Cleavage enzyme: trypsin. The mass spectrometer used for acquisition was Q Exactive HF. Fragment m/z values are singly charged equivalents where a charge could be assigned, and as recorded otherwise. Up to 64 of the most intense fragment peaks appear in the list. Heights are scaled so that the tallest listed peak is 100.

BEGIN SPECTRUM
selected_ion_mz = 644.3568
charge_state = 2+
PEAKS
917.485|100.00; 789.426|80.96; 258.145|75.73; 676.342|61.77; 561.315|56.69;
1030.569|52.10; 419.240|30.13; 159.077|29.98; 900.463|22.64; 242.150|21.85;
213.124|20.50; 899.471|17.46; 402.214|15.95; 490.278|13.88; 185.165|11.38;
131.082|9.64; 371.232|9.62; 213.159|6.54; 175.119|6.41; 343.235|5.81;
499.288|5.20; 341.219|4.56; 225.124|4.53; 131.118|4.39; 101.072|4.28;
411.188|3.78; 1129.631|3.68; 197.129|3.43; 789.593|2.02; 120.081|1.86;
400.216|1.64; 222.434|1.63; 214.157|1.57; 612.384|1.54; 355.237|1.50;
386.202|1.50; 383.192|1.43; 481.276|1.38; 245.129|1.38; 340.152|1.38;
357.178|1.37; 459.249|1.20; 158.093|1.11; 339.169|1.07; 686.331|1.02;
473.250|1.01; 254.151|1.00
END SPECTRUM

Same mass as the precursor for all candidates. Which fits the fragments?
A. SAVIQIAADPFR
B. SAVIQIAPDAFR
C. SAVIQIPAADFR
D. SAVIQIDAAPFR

SAVIQIDAAPFR, choice D. Matches (b and y ions) = 12 for A, 11 for B, 11 for C and 14 for D.

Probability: 99%
Interpreted peaks: Imm-Q at 101.072 | Imm-F at 120.081 | a2+ at 131.082 | y1-NH3+ at 158.093 | b2+ at 159.077 | y1+ at 175.119 | int(VI-CO) at 185.165 | int(VI) at 213.159 | int(IQ-CO) at 214.157 | int(IQ) at 242.150 | int(PF) at 245.129 | b3+ at 258.145 | int(VIQ) at 341.219 | a4+ at 343.235 | int(IQI) at 355.237 | int(QID) at 357.178 | b4+ at 371.232 | y3-NH3+ at 402.214 | y3+ at 419.240 | y8++ at 459.249 | y4-NH3+ at 473.250 | b5-H2O+ at 481.276 | y4+ at 490.278 | b5+ at 499.288 | y5+ at 561.315 | y6+ at 676.342 | y7+ at 789.426 | y8-H2O+ at 899.471 | y8-NH3+ at 900.463 | y8+ at 917.485 | y9+ at 1030.569 | y10+ at 1129.631